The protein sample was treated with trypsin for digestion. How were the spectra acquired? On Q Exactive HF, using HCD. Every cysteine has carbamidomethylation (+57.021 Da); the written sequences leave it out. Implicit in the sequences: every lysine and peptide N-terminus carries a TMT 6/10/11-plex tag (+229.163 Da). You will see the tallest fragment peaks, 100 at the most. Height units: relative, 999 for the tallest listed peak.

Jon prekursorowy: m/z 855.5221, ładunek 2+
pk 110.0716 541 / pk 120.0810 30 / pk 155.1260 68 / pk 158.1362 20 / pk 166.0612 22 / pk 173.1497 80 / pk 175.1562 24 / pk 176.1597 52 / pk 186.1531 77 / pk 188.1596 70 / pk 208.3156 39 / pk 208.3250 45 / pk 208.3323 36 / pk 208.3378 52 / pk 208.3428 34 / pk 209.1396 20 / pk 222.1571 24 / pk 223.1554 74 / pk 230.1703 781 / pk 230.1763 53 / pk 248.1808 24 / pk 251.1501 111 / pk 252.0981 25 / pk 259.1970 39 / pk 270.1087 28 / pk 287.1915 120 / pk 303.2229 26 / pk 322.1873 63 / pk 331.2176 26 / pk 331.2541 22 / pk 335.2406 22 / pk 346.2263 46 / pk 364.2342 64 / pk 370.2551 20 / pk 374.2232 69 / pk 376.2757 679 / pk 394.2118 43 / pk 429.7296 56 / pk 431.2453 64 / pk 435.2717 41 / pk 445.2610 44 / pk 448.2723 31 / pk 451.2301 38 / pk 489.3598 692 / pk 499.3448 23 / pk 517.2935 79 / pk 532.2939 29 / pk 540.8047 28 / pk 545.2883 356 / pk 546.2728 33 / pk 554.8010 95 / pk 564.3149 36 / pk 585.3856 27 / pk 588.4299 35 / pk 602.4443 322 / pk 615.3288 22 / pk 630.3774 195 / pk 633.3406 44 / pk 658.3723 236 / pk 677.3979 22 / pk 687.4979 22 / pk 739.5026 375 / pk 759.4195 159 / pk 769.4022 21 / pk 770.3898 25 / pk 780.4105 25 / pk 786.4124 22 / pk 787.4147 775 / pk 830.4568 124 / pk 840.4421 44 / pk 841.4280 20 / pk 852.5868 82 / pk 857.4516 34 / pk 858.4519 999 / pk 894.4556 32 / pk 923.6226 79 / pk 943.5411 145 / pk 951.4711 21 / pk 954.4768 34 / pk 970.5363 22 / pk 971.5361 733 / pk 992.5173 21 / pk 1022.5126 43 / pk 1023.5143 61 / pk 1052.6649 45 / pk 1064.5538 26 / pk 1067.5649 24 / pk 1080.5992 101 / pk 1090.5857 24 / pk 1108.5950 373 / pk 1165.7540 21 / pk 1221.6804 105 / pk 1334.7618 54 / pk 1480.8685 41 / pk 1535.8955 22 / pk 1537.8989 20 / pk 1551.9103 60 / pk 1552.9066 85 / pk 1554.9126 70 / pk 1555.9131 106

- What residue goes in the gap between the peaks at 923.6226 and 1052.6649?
  The gap equals 129.0423 and corresponds to glutamate (E), which has a residue mass of 129.0426.

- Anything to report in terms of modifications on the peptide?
  No, none.

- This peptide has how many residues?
  The peptide has 12 residues.

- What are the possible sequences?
  #1 GSGNLEAIHIIK	99%

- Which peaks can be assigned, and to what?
  110.0716 [H immonium] | 223.1554 [internal IH-CO] | 230.1703 [whole tag] | 251.1501 [internal IH] | 259.1970 [a1] | 287.1915 [b1] | 322.1873 [internal AIH] | 346.2263 [a2] | 364.2342 [internal IHI] | 374.2232 [b2] | 376.2757 [y1] | 431.2453 [b3] | 435.2717 [internal AIHI] | 451.2301 [internal EAIH] | 489.3598 [y2] | 517.2935 [a4] | 545.2883 [b4] | 554.8010 [b9++] | 602.4443 [y3] | 630.3774 [a5] | 658.3723 [b5] | 739.5026 [y4] | 759.4195 [a6] | 769.4022 [b6-H2O] | 770.3898 [b6-NH3] | 787.4147 [b6] | 830.4568 [a7] | 840.4421 [b7-H2O] | 841.4280 [b7-NH3] | 852.5868 [y5] | 858.4519 [b7] | 923.6226 [y6] | 943.5411 [a8] | 971.5361 [b8] | 1052.6649 [y7] | 1080.5992 [a9] | 1090.5857 [b9-H2O] | 1108.5950 [b9] | 1165.7540 [y8] | 1221.6804 [b10] | 1334.7618 [b11]

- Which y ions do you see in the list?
  y1, y2, y3, y4, y5, y6, y7 and y8.

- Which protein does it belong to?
  T-complex protein 1 subunit beta (CCT2, P78371), residues 192 to 203.

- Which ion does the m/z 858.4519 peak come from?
  It is b7 at m/z 858.4519: the first 7 residues (GSGNLEA), charge 1+.